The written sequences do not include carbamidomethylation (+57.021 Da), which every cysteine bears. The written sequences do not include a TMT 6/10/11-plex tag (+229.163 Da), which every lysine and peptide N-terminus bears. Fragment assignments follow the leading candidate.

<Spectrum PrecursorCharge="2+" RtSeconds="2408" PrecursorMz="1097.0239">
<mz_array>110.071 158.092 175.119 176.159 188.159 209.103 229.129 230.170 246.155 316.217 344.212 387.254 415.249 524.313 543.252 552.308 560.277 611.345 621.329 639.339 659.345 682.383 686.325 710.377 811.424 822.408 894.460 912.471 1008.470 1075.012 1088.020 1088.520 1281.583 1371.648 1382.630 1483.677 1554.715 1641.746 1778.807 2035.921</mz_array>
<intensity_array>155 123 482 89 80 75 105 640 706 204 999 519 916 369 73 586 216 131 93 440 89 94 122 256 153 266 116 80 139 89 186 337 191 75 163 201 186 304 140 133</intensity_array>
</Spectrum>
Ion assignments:
110.071 imm(H)
158.092 y1-NH3+
175.119 y1+
209.103 int AH
229.129 y2-NH3+
230.170 cleaved tag
246.155 y2+
316.217 a1+
344.212 b1+
387.254 a2+
415.249 b2+
524.313 a3+
543.252 y6-NH3+
552.308 b3+
560.277 y6+
611.345 a4+
621.329 b4-H2O+
639.339 b4+
659.345 y7+
682.383 a5+
686.325 b11++
710.377 b5+
811.424 b6+
822.408 y8+
894.460 b7-H2O+
912.471 b7+
1008.470 y10+
1088.020 precursor-H2O++
1088.520 precursor-NH3++
1281.583 y12+
1371.648 b11+
1382.630 y13+
1483.677 y14+
1554.715 y15+
1641.746 y16+
1778.807 y17+
Rank 1: NAHSATTWSGQ(+0.98)YVGGAEAR (confidence 98%)
Modifications: deamidation on Q11 | Elemental formula: C91[13C]4H142N27[15N]O32 | Share of listed intensity explained: 96% | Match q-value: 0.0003 | Protein: Streptavidin (P22629) | Residues whose order the peaks leave open: W8-S9, G10-Q11, G14-E17

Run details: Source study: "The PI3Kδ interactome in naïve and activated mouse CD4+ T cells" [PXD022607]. Source species: Mus musculus. Digestion of the proteins employed trypsin. For these measurements the instrument was Q Exactive Plus and fragmentation was done by HCD.